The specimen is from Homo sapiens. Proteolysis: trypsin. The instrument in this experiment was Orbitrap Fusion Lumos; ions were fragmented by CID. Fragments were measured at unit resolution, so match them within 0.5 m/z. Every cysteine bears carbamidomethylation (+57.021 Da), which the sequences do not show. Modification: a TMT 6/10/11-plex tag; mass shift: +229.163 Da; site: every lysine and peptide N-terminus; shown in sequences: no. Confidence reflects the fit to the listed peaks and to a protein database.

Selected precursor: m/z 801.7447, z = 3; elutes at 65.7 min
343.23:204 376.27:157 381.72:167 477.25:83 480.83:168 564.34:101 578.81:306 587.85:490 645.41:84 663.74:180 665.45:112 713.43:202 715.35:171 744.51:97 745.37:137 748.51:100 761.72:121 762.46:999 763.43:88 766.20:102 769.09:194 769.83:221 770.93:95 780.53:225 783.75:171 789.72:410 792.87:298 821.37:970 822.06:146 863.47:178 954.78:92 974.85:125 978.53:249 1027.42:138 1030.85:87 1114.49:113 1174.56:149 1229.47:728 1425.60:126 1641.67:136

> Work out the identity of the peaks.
{"343.23": "b(1)", "376.27": "y(1)", "381.72": "y(5)++", "477.25": "y(2)", "564.34": "y(3)", "578.81": "y(9)-H2O++", "587.85": "y(9)++", "645.41": "y(10)++", "663.74": "b(10)++", "665.45": "y(4)", "713.43": "b(11)++", "715.35": "b(4)", "744.51": "y(5)-H2O or y(12)-NH3++", "745.37": "y(5)-NH3", "762.46": "y(5)", "763.43": "y(5) isotope", "792.87": "y(13)-NH3++ or y(13)-H2O++", "821.37": "b(13)++", "863.47": "y(6)", "978.53": "y(7)", "1027.42": "b(7)", "1030.85": "y(17)++", "1114.49": "b(8)", "1174.56": "y(9)", "1229.47": "b(9)", "1425.60": "b(11)", "1641.67": "b(13)"}

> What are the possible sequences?
IPCDSPQSDPVDTPTSTK (0.99)

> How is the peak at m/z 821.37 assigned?
m/z 821.37, ion b(13)++, the first 13 residues (IPCDSPQSDPVDT), charge 2+.

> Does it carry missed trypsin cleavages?
None present.

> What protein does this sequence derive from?
Proliferation marker protein Ki-67 (MKI67, P46013), residues 1249 to 1266.